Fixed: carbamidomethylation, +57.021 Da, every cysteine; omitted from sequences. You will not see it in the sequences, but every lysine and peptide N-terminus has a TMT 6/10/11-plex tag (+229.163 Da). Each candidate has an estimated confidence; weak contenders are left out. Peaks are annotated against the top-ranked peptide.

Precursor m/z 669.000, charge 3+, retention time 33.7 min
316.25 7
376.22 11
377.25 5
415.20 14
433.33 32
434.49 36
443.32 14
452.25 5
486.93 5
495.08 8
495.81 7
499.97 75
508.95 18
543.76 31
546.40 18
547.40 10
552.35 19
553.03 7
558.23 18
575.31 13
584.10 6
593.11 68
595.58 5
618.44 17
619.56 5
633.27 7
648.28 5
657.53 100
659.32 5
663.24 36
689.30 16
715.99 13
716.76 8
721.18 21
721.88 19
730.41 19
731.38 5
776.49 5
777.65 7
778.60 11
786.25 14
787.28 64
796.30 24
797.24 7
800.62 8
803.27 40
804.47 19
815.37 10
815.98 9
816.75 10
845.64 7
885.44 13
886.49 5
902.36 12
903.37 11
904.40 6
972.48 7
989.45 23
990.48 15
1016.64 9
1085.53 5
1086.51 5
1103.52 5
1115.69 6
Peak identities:
mz,ion
316.25,y(2) +CH
415.20,y(3) +V
575.31,y(4) +C
689.30,y(5) +N
803.27,y(6) +N
902.36,y(7) +V
989.45,y(8) +S
595.58,y(10)++ +SI
618.44,b(4)
1016.64,b(8)
508.95,b(8)++
715.99,b(12)++
796.30,b(13)++ +C
845.64,b(14)++ +V
499.97,b(8)-H2O++
593.11,b(10)-H2O++
787.28,b(13)-H2O++
443.32,a(3)
885.44,y(7)-NH3 or b(7)-H2O
663.24,prec-H2O+++
619.56,b(4) isotope
990.48,y(8) isotope
Putative IDs: {"GIAFPTSISVNNCVCH": "almost certain, 99%"}
PTMs: only the fixed ones; Monoisotopic mass: 2003.9760 Da; Cleavages seen: 9 of 15; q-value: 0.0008; Protein's organism: Homo sapiens; Measured neutral mass: 2003.978 Da; Residues the ladder does not order: G1-F4, P5-T6, S7-I8, C15-H16

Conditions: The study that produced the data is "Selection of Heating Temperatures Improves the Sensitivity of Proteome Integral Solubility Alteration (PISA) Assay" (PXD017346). The sample material stems from Homo sapiens. Digestion of the proteins employed trypsin. The mass spectrometer used was Orbitrap Fusion, with CID as the fragmentation method. Fragment masses are of low resolution, good to about 0.5 m/z.